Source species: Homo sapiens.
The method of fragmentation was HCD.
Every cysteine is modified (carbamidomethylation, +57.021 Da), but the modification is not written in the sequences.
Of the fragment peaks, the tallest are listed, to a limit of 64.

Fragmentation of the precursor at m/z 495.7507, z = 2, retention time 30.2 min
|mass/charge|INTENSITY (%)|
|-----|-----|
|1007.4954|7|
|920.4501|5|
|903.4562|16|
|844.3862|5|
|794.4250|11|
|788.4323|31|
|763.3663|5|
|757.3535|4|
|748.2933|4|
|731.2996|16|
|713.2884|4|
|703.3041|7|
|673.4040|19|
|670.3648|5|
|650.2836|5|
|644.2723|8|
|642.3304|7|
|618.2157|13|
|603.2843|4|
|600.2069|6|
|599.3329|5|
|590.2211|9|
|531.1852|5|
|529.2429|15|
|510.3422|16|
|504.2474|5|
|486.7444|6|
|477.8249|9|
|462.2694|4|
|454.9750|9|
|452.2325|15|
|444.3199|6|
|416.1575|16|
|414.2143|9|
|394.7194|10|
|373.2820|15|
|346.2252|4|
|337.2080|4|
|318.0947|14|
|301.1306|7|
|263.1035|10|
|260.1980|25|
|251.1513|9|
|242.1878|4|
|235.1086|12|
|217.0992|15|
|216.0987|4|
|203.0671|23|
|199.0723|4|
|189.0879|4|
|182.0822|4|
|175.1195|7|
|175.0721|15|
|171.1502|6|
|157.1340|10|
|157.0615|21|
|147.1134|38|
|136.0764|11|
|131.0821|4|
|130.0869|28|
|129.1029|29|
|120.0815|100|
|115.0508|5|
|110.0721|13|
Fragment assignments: 147.1134 y1 | 260.1980 y2 | 373.2820 y3 | 510.3422 y4 | 673.4040 y5 | 337.2080 y5²⁺ | 788.4323 y6 | 394.7194 y6²⁺ | 903.4562 y7 | 452.2325 y7²⁺ | 203.0671 b2 | 318.0947 b3 | 618.2157 b5 | 731.2996 b6 | 844.3862 b7 | 129.1029 y1-H2O | 130.0869 y1-NH3 | 242.1878 y2-H2O | 600.2069 b5-H2O | 713.2884 b6-H2O | 175.0721 a2 | 590.2211 a5 | 703.3041 a6 | 486.7444 prec-H2O²⁺ | 251.1513 int(HL) | 301.1306 int(YH) | 414.2143 int(YHL) | 416.1575 int(DYH) | 529.2429 int(DYHL) | 531.1852 int(DDYH) | 110.0721 immonium H | 136.0764 immonium Y
Ranking:
#1 SDDYHLLK | 0.99
Molecular formula: C44H67N11O15; Calculated mass: 989.4818 Da; Error: +5.1 ppm; Share of listed intensity explained: 59%; Bonds covered: 7 of 7; Neutral mass: 989.487 Da; Residues whose order the peaks leave open: none